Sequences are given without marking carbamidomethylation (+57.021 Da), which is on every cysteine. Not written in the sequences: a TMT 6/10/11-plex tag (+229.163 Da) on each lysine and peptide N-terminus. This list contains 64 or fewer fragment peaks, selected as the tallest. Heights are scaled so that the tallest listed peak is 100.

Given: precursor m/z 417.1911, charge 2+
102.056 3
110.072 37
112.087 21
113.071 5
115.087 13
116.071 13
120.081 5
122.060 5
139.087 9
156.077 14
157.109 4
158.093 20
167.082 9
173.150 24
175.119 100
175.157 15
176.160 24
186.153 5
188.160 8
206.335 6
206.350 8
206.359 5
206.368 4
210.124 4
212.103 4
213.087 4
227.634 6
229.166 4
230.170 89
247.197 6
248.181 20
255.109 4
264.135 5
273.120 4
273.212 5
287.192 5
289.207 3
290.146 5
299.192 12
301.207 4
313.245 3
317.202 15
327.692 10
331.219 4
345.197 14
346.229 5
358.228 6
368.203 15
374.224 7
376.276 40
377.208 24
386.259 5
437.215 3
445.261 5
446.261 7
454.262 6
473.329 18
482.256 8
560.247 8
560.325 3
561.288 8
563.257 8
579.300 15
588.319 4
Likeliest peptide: unassigned

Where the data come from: The sample is from Homo sapiens. Conditions of this sample: strain: MCF-7; material: cells; mixed conditions: estrogen; estrogen plus rapamycin. Instrument used: Q Exactive.